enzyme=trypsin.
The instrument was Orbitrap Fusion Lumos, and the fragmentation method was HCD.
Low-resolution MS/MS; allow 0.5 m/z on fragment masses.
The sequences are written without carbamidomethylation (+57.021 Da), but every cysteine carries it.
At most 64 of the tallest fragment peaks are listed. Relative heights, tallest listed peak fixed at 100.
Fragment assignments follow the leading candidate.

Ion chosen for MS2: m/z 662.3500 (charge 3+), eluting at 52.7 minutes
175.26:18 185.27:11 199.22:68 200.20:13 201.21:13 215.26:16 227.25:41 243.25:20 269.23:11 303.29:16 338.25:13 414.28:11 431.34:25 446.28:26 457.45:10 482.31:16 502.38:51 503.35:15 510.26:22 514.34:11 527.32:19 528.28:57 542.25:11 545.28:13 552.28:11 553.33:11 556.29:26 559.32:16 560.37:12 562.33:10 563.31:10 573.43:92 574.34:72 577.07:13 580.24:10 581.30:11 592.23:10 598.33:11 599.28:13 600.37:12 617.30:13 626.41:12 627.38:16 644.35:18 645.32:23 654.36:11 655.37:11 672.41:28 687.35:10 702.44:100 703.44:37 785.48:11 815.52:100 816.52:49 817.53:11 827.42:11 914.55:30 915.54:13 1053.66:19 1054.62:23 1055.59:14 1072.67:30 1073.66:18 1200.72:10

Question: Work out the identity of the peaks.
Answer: y7 at 815.52, y6 at 702.44, y5 at 573.43, a2 at 199.22, y4 at 502.38, y7 13C at 816.52, b2 at 227.25, y6 13C at 703.44, y8 at 914.55, y10 at 1072.67, b6 at 672.41, y3 at 431.34, y10-18 or b10-17 at 1054.62, b10-18^2 at 527.32, y1 at 175.26, y10 13C at 1073.66, y2 at 303.29, y4 13C at 503.35, b11-18^2 at 577.07, y8 13C at 915.54, y3-17 at 414.28, b6-18 at 654.36, b7 at 785.48, y11 at 1200.72

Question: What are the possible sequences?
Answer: IITDNDLQGTVLEAAQQR, probability 99%

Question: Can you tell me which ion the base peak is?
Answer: The peak at m/z 815.52 belongs to y7, i.e. the last 7 residues (LEAAQQR), charge 1+.

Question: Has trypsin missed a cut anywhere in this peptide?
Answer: No.